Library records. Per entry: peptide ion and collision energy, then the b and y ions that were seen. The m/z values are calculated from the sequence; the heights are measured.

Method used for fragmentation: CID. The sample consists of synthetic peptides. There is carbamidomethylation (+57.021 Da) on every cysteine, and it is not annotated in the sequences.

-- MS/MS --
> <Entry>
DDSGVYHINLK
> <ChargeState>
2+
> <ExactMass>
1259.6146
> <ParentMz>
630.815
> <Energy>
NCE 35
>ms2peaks
231.06 4 = b_2
260.20 6 = y_2
312.70 1 = y_5++
318.09 4 = b_3
374.24 20 = y_3
375.11 11 = b_4
387.66 2 = b_7++
394.23 8 = y_6++
443.76 3 = y_7++
444.20 3 = b_8++
474.18 16 = b_5
487.32 24 = y_4
501.22 1 = b_9++
515.79 84 = y_9++
557.76 3 = b_10++
573.30 87 = y_10++
624.38 34 = y_5
637.25 1 = b_6
774.31 16 = b_7
787.45 100 = y_6
886.51 14 = y_7
887.39 22 = b_8
943.54 17 = y_8
1001.43 8 = b_9
1030.57 3 = y_9
1114.52 18 = b_10

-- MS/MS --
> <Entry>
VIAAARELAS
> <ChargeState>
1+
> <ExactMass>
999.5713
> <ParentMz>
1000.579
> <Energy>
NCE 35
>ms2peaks
284.20 1 = b_3
355.23 3 = b_4
419.21 1 = y_4
426.27 3 = b_5
575.31 4 = y_5
582.37 23 = b_6
646.35 4 = y_6
711.41 23 = b_7
717.39 5 = y_7
788.43 5 = y_8
824.50 21 = b_8
895.54 100 = b_9
901.51 1 = y_9

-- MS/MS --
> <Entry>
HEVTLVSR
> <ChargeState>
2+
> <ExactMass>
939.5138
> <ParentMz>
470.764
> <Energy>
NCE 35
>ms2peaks
175.12 2 = y_1
237.66 1 = y_4++
262.15 3 = y_2
267.11 42 = b_2
288.18 1 = y_5++
290.66 1 = b_5++
340.19 1 = b_6++
361.22 5 = y_3
366.18 9 = b_3
383.71 1 = b_7++
474.30 1 = y_4
575.35 33 = y_5
580.31 2 = b_5
674.42 100 = y_6
679.38 4 = b_6
766.41 1 = b_7
803.46 47 = y_7